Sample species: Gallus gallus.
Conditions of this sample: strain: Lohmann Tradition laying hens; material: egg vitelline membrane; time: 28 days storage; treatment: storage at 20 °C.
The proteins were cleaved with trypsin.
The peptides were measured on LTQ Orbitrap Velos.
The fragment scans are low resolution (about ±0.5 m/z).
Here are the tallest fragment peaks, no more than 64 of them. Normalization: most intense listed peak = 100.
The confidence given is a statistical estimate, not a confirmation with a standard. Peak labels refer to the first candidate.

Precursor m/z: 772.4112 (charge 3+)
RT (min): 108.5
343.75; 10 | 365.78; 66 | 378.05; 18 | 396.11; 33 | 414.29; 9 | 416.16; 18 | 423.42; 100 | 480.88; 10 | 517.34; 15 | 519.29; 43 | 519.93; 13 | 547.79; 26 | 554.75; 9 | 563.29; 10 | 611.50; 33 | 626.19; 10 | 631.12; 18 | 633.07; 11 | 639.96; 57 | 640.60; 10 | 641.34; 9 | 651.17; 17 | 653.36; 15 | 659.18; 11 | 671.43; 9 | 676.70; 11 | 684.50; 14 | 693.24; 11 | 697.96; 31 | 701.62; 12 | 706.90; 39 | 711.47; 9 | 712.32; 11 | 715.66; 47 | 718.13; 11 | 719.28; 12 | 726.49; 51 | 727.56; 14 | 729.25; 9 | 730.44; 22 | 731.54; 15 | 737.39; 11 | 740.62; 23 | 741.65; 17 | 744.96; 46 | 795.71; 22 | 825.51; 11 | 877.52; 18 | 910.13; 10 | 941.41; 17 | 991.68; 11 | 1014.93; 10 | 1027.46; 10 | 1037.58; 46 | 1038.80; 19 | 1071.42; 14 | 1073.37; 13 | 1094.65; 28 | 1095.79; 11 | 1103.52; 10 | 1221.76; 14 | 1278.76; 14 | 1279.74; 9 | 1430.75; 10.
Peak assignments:
| m/z | ion |
|---|---|
| 563.29 | y4 |
| 726.49 | y5 +Y |
| 825.51 | y6 +V |
| 1037.58 | y8 +PD |
| 519.29 | y8²⁺ |
| 1094.65 | y9 +G |
| 633.07 | y11²⁺ +GL |
| 676.70 | y12²⁺ +S |
| 910.13 | y16²⁺ |
| 991.68 | y17²⁺ +Y |
| 1073.37 | y18²⁺ +Y |
| 653.36 | b5 |
| 554.75 | b10²⁺ |
| 1221.76 | b11 +L |
| 611.50 | b11²⁺ |
| 1278.76 | b12 +G |
| 639.96 | b12²⁺ |
| 795.71 | b15²⁺ +PDV |
| 941.41 | b17²⁺ +YQ |
| 1014.93 | b18²⁺ +F |
| 1071.42 | b19²⁺ +L |
| 631.12 | b12-H2O²⁺ |
| 727.56 | y5 isotope |
| 1095.79 | y9 isotope |
| 1279.74 | b12 isotope |
ID: GLYYRPLTSGLGPDVYQFLR
Posterior probability: 99%
Chemical formula: C109H163N27O29
Monoisotopic mass: 2314.2110 Da
Mass error: +0.3 ppm
Cleavages seen: 15 of 19
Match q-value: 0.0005
Observed mass: 2314.212 Da